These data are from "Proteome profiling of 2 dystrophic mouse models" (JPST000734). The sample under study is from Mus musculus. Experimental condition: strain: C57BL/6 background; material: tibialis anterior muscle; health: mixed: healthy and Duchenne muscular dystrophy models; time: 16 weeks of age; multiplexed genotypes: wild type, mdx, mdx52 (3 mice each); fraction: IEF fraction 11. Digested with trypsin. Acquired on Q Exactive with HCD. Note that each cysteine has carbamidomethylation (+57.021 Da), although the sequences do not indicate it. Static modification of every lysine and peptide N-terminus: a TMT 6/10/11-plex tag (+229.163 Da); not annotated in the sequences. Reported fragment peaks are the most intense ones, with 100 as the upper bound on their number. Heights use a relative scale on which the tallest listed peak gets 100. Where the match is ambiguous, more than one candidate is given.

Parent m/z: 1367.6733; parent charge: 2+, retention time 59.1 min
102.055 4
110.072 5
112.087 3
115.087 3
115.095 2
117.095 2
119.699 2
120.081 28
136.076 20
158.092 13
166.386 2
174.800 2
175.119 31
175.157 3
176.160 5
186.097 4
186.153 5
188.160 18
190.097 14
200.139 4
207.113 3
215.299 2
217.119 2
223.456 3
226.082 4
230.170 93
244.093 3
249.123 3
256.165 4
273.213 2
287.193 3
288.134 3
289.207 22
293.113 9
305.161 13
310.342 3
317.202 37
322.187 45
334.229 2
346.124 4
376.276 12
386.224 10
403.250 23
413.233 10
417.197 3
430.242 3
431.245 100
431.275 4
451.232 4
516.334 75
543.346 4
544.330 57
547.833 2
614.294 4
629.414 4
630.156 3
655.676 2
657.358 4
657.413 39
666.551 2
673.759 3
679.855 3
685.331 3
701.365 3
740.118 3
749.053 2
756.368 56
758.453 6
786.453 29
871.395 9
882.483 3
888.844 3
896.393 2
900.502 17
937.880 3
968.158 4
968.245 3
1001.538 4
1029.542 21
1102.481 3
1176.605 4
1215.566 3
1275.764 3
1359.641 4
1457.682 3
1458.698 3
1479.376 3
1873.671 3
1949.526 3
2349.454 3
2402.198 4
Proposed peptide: SNILENEFTVSGLTEDAAYEFR
Estimated probability: 99%
Elemental formula: C118[13C]4H185N28[15N]O42 | Theoretical neutral mass: 2733.3336 Da | Share of listed intensity explained: 79% | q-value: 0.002 | Measured neutral mass: 2733.332 Da | Residues whose order the peaks leave open: V10-E15
Interpreted peaks:
ion	m/z
imm E	102.055
imm R-NH3	112.087
imm F	120.081
imm Y	136.076
y1-NH3+	158.092
y1+	175.119
int(EN-H2O)	226.082
tag ion	230.170
int(EN)	244.093
int(FT)	249.123
a1+	289.207
int(YE)	293.113
y2-NH3+	305.161
b1+	317.202
y2+	322.187
int(TED)	346.124
a2+	403.250
b2-H2O+	413.233
b2+	431.245
y3+	451.232
a3+	516.334
b3+	544.330
y4+	614.294
a4+	629.414
b4+	657.413
y5+	685.331
y6+	756.368
b5+	786.453
y7+	871.395
b6-H2O+	882.483
b6+	900.502
b7+	1029.542
b8+	1176.605
y13+	1457.682
y13+ isotope	1458.698